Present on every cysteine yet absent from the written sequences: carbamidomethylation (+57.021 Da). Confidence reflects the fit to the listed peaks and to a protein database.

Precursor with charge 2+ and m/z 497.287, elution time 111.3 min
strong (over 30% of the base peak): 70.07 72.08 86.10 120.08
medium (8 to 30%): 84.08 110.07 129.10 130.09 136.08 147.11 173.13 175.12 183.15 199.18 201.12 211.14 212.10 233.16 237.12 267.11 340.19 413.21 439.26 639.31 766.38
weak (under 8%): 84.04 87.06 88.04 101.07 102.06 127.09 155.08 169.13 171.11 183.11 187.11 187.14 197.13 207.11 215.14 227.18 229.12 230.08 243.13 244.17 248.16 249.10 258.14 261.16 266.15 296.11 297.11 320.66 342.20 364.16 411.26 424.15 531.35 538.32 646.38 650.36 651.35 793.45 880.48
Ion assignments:
- 147.11: y1 +K
- 248.16: y2 +T
- 531.35: y5 +GLL
- 646.38: y6 +N(deam)
- 793.45: y7 +F
- 880.48: y8 +S
- 201.12: b2 +IS
- 129.10: y1-H2O
- 130.09: y1-NH3
- 183.11: b2-H2O
- 173.13: a2
- 84.08: immonium K-NH3
- 86.10: immonium L/I
- 120.08: immonium F
Shortlist:
#1 ISFN(deam)GLLTK [strong]
Modifications: deamidation on N4
Theoretical neutral mass: 992.5542 Da
Backbone bonds with an ion: 6 of 8
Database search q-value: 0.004
Source protein: Peroxisomal biogenesis factor 3 (prx-3, Q18028)
Location: 245-253
Organism: Caenorhabditis elegans
Neutral mass: 992.559 Da
Residues the ladder does not order: G5-L7

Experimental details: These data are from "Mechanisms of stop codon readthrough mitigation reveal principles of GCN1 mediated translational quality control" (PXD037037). The study's record names Caenorhabditis elegans and Homo sapiens. Digested with trypsin. Peptides were fragmented with HCD and the spectra were recorded on Q Exactive HF.